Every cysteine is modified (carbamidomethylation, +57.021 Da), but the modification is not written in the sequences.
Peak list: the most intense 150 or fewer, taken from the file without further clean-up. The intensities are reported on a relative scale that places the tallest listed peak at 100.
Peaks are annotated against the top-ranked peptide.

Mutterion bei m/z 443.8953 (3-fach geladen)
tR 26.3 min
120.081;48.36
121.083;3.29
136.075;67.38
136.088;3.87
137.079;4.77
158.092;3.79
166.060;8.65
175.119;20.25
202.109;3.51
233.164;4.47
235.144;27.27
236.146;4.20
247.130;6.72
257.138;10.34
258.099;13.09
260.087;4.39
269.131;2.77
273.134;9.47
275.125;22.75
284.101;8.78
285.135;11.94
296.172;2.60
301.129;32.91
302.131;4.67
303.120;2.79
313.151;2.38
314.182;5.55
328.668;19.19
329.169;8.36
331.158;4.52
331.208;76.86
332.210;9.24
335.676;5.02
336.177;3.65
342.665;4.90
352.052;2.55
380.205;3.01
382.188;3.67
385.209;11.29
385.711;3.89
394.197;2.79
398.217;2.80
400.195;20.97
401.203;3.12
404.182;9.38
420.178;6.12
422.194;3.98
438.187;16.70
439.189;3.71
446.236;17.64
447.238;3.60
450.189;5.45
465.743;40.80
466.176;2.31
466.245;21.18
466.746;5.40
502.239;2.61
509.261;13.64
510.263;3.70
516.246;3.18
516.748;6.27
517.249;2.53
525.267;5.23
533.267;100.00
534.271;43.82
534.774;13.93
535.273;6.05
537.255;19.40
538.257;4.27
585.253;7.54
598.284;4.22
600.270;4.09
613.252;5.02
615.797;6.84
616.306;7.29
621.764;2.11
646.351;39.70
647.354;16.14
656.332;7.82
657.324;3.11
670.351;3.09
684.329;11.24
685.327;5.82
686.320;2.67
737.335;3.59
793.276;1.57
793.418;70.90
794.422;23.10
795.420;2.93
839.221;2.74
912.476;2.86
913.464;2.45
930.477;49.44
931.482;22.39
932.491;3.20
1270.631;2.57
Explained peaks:
Imm-F 120.081
Imm-F isotope 121.083
Imm-Y 136.075
Imm-Y isotope 137.079
y1-NH3 158.092
y1 175.119
a2 235.144
a2 isotope 236.146
internal HH-CO 247.130
internal HF-CO 257.138
internal SDG 260.087
b4^2 269.131
internal YH-CO 273.134
internal HH 275.125
internal HF 285.135
internal YH 301.129
internal YH isotope 302.131
y3-NH3 314.182
y3 331.208
y3 isotope 332.210
b5^2 342.665
b3-H2O 382.188
internal HFI 398.217
b3 400.195
internal HHF 422.194
internal YHH 438.187
internal YHH isotope 439.189
y4 446.236
y4 isotope 447.238
y8^2 465.743
y8^2 isotope 466.245
y8^2 2nd isotope 466.746
a4 509.261
a4 isotope 510.263
y9-H2O^2 525.267
y5 533.267
y5 isotope 534.271
internal HHFI 535.273
b4 537.255
b4 isotope 538.257
internal YHHF 585.253
y10^2 615.797
y6 646.351
y6 isotope 647.354
a5 656.332
b5 684.329
b5 isotope 685.327
y7 793.418
y7 isotope 794.422
y7 2nd isotope 795.420
y8 930.477
y8 isotope 931.482
y8 2nd isotope 932.491
Sequence: VYHHFISDGVR, probability 0.99
Mods: none; Molecular formula: C61H88N18O16; Calculated monoisotopic mass: 1328.6626 Da; Precursor error: +1.1 ppm; Matched intensity: 82%; Bonds covered: 8 of 10; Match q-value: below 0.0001; Protein: Complement C3 (C3, P01024); Residues: 916-926; Neutral mass: 1328.664 Da; Specificity: one end was not made by the enzyme

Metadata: Taxonomy: Homo sapiens. Sample conditions: material: L-PRF conditioned medium; extract: conditioned medium, 3 kDa ultrafiltration. The proteins had been digested by trypsin. Mass spectrometer LTQ Orbitrap Elite, fragmentation HCD.